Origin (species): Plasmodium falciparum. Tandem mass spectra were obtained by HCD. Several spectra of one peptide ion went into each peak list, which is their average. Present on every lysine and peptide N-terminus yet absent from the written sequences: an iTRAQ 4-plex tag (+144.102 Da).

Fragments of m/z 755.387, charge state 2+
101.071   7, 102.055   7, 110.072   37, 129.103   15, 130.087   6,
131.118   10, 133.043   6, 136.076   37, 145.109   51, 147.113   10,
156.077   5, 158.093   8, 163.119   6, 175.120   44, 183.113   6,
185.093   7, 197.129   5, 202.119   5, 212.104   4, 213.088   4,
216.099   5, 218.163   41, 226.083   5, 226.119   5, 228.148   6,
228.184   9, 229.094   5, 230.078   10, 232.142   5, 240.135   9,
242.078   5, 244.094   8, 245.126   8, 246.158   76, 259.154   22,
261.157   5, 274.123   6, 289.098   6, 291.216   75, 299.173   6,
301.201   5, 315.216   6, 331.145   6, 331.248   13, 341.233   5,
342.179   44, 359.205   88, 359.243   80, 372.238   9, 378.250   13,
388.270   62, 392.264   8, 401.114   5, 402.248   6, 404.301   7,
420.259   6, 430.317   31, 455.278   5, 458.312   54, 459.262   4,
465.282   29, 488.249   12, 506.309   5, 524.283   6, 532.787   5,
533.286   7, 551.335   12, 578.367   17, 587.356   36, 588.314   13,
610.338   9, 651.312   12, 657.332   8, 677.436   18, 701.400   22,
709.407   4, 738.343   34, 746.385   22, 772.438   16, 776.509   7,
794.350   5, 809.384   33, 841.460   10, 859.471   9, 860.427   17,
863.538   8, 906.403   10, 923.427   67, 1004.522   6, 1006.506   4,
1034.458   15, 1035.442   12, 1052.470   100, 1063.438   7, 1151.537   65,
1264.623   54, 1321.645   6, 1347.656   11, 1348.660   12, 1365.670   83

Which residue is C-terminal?
R, arginine.

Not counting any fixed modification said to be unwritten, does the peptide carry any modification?
The answer is no.

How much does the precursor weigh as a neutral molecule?
The m/z less the proton mass (1.00728), all multiplied by 2, is 1508.759 Da.

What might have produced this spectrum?
* TLVENASYEPSR (99%)

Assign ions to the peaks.
immonium E (102.055) | immonium Y (136.076) | tag ion (145.109) | y1-NH3 (158.093) | y1 (175.120) | int PS (185.093) | int EN-CO (216.099) | a1 (218.163) | int EN-H2O (226.083) | int EN (244.094) | y2-NH3 (245.126) | b1 (246.158) | a2 (331.248) | b2-H2O (341.233) | y3-NH3 (342.179) | y3 (359.205) | b2 (359.243) | a3 (430.317) | b3 (458.312) | y4 (488.249) | b4 (587.356) | y5 (651.312) | b5 (701.400) | y6 (738.343) | precursor-H2O(2+) (746.385) | b6 (772.438) | y7 (809.384) | b7-H2O (841.460) | b7 (859.471) | y8-NH3 (906.403) | y8 (923.427) | b8-H2O (1004.522) | y9-H2O (1034.458) | y9-NH3 (1035.442) | y9 (1052.470) | y11 (1264.623)

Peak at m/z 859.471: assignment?
m/z: 859.471 | Ion: b7 | Description: the first 7 residues (TLVENAS), charge 1+

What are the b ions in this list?
b1, b2, b3, b4, b5, b6 and b7.

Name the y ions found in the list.
y1, y3, y4, y5, y6, y7, y8, y9 and y11.